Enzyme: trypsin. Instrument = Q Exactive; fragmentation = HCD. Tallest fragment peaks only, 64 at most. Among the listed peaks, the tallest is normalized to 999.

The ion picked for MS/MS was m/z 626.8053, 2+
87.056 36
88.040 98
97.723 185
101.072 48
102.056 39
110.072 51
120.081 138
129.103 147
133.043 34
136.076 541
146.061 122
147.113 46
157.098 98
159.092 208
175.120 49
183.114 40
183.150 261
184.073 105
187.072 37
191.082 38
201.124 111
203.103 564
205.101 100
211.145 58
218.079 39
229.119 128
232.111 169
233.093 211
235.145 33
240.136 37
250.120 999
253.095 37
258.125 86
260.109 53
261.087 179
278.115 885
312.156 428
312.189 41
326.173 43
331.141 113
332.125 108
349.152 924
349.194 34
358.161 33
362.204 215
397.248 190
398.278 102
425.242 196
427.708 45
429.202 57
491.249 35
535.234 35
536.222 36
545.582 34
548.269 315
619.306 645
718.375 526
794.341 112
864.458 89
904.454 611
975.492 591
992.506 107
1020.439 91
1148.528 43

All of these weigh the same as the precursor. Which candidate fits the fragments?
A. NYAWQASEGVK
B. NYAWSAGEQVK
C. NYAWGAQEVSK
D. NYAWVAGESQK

D

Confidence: 0.99
Fragment assignments: 87.056 = a1; 101.072 = imm. Q; 102.056 = imm. E; 129.103 = y1-H2O; 136.076 = imm. Y; 147.113 = y1; 159.092 = imm. W; 187.072 = GE internal; 250.120 = a2; 258.125 = AW internal; 261.087 = b2-NH3; 278.115 = b2; 331.141 = b3-H2O; 332.125 = b3-NH3; 349.152 = b3; 362.204 = y3; 491.249 = y4; 535.234 = b4; 548.269 = y5; 619.306 = y6; 718.375 = y7; 904.454 = y8; 975.492 = y9